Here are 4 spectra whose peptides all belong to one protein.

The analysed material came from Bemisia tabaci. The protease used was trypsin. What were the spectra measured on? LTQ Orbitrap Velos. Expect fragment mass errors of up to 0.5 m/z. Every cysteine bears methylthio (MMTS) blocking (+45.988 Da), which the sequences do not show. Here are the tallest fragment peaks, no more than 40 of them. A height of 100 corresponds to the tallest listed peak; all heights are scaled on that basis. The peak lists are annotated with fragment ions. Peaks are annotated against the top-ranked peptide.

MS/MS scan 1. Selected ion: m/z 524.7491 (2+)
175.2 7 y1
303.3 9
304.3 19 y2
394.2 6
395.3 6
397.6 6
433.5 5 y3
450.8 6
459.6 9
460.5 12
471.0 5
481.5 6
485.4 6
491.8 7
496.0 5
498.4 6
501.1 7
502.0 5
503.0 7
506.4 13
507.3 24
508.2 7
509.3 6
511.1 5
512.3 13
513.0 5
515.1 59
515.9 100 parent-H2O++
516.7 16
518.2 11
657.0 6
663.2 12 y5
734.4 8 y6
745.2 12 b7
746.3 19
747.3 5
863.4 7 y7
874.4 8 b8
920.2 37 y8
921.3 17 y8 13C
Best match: KGEATEEER (near certain)

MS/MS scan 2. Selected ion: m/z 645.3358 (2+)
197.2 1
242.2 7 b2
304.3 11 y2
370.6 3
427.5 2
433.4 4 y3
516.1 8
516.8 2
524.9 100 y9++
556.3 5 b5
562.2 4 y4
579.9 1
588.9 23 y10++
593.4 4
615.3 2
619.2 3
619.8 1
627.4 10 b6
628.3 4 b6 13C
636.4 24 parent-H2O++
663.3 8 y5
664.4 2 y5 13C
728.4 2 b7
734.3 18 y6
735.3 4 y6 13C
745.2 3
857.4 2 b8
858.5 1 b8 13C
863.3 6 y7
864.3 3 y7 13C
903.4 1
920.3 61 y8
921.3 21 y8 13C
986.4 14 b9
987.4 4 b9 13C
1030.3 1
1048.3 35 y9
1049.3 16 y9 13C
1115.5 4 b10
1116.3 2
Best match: LKKGEATEEER (near certain)

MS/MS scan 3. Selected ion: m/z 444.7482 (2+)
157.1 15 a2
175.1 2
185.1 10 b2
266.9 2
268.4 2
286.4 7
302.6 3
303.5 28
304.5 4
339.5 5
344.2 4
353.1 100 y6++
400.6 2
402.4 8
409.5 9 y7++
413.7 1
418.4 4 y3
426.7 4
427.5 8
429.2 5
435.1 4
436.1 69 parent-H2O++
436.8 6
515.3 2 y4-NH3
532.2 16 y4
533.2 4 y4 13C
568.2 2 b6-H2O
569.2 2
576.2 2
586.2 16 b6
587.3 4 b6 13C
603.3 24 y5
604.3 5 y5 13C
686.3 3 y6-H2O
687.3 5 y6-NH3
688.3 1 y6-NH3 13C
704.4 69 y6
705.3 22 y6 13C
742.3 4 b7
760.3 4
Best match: AITANDRK (near certain)

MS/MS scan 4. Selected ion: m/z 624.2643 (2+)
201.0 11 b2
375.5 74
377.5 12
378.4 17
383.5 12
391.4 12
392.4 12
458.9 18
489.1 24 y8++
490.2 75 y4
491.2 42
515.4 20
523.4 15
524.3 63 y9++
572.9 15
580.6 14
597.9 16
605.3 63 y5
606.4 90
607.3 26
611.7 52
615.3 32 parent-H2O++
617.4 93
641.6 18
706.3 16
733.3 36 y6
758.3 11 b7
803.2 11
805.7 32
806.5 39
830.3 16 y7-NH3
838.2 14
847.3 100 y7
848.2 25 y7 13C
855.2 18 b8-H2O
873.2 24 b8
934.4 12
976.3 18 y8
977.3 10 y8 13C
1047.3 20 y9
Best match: EAAENQDDPMK (near certain)

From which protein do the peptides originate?
60S ribosomal protein L13 (BEMITA_LOCUS9906, A0A9P0F7L6).

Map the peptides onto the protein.
LKKGEATEEER (135-145), KGEATEEER (137-145), AITANDRK (169-176), EAAENQDDPMK (202-212).

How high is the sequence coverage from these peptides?
30 of 230 residues covered (13%).